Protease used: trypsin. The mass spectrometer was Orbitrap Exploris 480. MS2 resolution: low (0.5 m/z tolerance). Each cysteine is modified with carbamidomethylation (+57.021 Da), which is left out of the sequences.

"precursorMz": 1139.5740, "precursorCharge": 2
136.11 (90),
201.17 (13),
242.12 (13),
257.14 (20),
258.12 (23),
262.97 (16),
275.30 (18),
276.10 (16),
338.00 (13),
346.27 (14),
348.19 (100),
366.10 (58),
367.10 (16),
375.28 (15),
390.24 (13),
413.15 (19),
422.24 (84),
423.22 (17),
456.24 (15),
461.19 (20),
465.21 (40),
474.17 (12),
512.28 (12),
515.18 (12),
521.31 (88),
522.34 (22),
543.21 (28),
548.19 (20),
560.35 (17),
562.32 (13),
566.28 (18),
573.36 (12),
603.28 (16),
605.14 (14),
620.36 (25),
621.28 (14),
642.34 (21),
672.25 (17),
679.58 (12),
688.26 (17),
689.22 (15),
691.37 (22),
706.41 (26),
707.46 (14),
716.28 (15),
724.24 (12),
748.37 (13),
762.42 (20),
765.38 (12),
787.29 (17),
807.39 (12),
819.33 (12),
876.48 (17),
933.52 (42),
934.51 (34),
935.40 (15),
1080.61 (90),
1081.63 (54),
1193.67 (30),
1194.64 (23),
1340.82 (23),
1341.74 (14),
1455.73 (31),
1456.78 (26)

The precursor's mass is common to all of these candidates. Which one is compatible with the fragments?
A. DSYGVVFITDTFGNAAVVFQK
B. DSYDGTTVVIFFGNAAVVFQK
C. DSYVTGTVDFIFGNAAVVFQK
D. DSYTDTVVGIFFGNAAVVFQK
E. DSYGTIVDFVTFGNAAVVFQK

Pick C, DSYVTGTVDFIFGNAAVVFQK.

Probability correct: 99%
Ions assigned: 348.19 b3-H2O+, 136.11 immonium Y, 1080.61 y10+, 521.31 y4+, 422.24 y3+, 366.10 b3+, 1081.63 y10+ M+1, 933.52 y9+, 465.21 b4+, 1455.73 y13+, 1193.67 y11+, 1456.78 y13+ M+1, 620.36 y5+, 1340.82 y12+, 1194.64 y11+ M+1, 258.12 y2-NH3+, 522.34 y4+ M+1, 691.37 y6+, 257.14 y2-H2O+, 762.42 y7+, 548.19 b5-H2O+, 275.30 y2+, 566.28 b5+, 423.22 y3+ M+1, 876.48 y8+, 367.10 b3+ M+1, 603.28 y5-NH3+, 1341.74 y12+ M+1, 724.24 b7+